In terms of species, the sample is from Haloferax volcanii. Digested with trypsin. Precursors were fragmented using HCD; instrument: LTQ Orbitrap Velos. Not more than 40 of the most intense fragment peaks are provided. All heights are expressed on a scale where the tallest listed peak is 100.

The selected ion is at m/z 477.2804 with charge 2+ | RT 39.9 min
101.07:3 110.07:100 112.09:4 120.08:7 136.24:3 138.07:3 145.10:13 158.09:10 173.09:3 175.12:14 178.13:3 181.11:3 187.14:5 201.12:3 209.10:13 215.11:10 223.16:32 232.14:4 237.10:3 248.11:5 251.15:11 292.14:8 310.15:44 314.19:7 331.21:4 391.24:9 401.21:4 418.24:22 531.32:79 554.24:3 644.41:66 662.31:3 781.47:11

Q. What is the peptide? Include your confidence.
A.
#1 TAHILSVGR, very strong, 99%

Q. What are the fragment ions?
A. immonium H at 110.07; immonium R-NH3 at 112.09; a2 at 145.10; y1-NH3 at 158.09; b2 at 173.09; y1 at 175.12; AH-CO internal at 181.11; LS internal at 201.12; AH internal at 209.10; y2-NH3 at 215.11; HI-CO internal at 223.16; y2 at 232.14; HI internal at 251.15; b3-H2O at 292.14; b3 at 310.15; y3-NH3 at 314.19; y3 at 331.21; y7^2 at 391.24; y4-NH3 at 401.21; y4 at 418.24; y5 at 531.32; y6 at 644.41; y7 at 781.47

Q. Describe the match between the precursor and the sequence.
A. The calculated value is m/z 477.2800, and the resulting error is +0.9 ppm.

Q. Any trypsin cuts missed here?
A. There are none.

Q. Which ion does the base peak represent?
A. At m/z 110.07 the ion is immonium H, which denotes the immonium ion of histidine.

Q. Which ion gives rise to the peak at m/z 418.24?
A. Peak at m/z 418.24, assigned y4: the last 4 residues (SVGR), charge 1+.